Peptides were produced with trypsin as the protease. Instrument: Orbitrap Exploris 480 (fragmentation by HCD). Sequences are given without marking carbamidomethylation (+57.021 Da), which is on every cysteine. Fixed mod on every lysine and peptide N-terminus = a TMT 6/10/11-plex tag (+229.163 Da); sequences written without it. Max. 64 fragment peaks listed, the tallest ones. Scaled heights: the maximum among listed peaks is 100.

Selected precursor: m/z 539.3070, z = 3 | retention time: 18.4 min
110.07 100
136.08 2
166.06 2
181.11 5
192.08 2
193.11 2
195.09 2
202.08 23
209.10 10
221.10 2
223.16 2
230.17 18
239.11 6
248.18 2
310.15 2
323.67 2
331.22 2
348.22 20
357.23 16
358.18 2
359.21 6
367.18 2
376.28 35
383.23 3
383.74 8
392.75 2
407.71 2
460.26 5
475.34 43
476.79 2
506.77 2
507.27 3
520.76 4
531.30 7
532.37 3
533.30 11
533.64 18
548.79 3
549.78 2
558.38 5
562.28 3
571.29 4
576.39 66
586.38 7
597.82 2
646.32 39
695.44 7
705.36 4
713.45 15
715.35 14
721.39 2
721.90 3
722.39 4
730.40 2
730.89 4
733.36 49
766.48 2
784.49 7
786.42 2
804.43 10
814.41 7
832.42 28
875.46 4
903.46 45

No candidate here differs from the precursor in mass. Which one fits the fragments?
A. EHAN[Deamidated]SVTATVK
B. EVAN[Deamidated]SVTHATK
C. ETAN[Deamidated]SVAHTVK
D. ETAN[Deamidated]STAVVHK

C - ETAN[Deamidated]SVAHTVK.

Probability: 99%
Marked peaks:
376.28 y1+ +K
475.34 y2+ +V
576.39 y3+ +T
713.45 y4+ +H
357.23 y4++
784.49 y5+ +A
392.75 y5++
359.21 b1+ +E
460.26 b2+ +T
531.30 b3+ +A
646.32 b4+ +N[Deamidated]
733.36 b5+ +S
832.42 b6+ +V
903.46 b7+ +A
520.76 b8++ +H
571.29 b9++ +T
558.38 y3-H2O+
695.44 y4-H2O+
348.22 y4-H2O++
766.48 y5-H2O+
383.74 y5-H2O++
476.79 y7-H2O++
715.35 b5-H2O+
814.41 b6-H2O+
562.28 b9-H2O++
331.22 a1+
705.36 a5+
804.43 a6+
875.46 a7+
533.30 parent-H2O+++
181.11 int. AH-CO
209.10 int. AH
221.10 int. HT-H2O
239.11 int. HT
310.15 int. AHT
110.07 imm(H)
230.17 tag ion
533.64 parent-H2O+++ M+1